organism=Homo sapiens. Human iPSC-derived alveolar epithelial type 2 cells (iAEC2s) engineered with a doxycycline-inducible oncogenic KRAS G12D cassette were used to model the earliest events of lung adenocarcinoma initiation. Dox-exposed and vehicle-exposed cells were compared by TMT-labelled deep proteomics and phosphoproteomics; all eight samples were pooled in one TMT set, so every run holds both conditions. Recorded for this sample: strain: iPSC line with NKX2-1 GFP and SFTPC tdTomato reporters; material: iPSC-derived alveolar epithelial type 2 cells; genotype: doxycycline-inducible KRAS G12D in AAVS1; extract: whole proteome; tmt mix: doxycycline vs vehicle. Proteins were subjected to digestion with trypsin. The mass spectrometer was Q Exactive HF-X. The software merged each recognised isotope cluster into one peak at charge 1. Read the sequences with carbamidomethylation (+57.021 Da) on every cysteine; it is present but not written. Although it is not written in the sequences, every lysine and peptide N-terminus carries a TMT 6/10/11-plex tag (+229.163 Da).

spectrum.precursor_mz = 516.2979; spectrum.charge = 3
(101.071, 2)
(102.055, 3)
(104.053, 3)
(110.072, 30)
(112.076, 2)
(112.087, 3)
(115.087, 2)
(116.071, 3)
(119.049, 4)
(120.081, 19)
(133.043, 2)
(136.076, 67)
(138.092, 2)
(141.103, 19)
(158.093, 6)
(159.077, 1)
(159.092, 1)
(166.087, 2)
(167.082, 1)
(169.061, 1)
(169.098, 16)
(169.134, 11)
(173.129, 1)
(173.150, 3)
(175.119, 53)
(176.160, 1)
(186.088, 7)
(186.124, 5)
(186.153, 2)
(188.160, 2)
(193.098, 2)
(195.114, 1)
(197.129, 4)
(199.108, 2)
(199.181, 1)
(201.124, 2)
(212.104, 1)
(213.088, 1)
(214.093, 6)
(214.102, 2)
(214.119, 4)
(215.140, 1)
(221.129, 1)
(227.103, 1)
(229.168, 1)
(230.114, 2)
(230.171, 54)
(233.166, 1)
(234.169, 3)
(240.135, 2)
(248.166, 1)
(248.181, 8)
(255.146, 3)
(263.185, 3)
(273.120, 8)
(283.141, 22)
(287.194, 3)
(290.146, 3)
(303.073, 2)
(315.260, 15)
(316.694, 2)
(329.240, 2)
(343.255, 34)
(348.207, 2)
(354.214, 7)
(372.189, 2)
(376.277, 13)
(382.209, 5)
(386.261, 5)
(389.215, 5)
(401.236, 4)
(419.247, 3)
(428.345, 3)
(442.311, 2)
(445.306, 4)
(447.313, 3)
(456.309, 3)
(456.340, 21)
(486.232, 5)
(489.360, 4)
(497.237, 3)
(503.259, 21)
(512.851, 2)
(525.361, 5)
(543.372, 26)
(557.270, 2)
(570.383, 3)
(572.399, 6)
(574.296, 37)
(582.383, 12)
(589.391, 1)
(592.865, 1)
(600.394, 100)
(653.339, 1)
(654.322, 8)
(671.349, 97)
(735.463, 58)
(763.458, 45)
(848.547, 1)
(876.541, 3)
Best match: LLSGYLPANVDR
Confidence in the match: near certain, 99%
Not ruled out: nothing close
Mods: only the fixed ones; Molecular formula: C67[13C]4H116N17[15N]O20; Monoisotopic mass: 1545.8718 Da; Precursor error: +0.1 ppm; Matched intensity: 79%; Cleavages seen: 11 of 11; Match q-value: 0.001; Protein match: TBC1 domain family member 22A (TBC1D22A, Q8WUA7); Organism: Homo sapiens; Neutral mass: 1545.872 Da
Peak identities: {"600.394": "b4", "671.349": "y6", "136.076": "immonium Y", "735.463": "a5", "230.171": "tag ion", "175.119": "y1", "763.458": "b5", "574.296": "y5", "343.255": "b1", "543.372": "b3", "283.141": "int(PAN)", "456.340": "b2", "503.259": "y4", "141.103": "int(PA-28)", "169.098": "int(PA)", "315.260": "a1", "582.383": "b4-18", "654.322": "y6-17", "273.120": "y2-17", "186.088": "int(AN)", "572.399": "a4", "158.093": "y1-17", "382.209": "int(PANV)", "186.124": "int(NV-28)", "525.361": "b3-18", "389.215": "y3", "486.232": "y4-17", "214.119": "int(NV)", "112.087": "immonium R-17", "290.146": "y2", "428.345": "a2", "876.541": "b6", "497.237": "int(PANVD)", "372.189": "y3-17", "201.124": "int(LS)", "557.270": "y5-17", "195.114": "y3^2", "173.129": "int(LS-28)", "848.547": "a6", "653.339": "y6-18"}